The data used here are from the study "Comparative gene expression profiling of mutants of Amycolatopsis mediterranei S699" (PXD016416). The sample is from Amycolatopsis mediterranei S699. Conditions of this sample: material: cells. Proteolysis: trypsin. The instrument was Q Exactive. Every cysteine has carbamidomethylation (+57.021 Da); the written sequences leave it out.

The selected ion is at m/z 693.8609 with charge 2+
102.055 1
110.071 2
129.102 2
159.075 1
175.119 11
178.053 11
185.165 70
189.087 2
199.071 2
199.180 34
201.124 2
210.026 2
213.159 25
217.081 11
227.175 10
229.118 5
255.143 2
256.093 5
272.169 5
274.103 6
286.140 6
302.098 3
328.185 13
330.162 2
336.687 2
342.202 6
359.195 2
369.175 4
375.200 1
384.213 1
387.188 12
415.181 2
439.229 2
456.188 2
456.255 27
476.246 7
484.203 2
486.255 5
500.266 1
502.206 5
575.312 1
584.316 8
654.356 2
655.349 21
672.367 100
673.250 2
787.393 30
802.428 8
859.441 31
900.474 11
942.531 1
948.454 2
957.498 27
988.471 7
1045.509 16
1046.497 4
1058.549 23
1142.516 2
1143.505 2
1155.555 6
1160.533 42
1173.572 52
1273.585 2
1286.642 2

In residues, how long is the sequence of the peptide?
13 residues.

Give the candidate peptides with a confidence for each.
LLDGEGFAQPSPR (0.90)

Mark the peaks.
y1 175.119, y2 272.169, y4 456.255, y5 584.316, y6 655.349, y6^2 328.185, y7 802.428, y8 859.441, y9 988.471, y10 1045.509, y11 1160.533, b2 227.175, b3 342.202, y2-17 255.143, y4-17 439.229, y11-18 1142.516, y11-17 1143.505, a2 199.180, int. LDG 286.140, int. DGE 302.098, int. LDGE 415.181, imm. E 102.055

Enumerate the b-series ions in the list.
b2 and b3.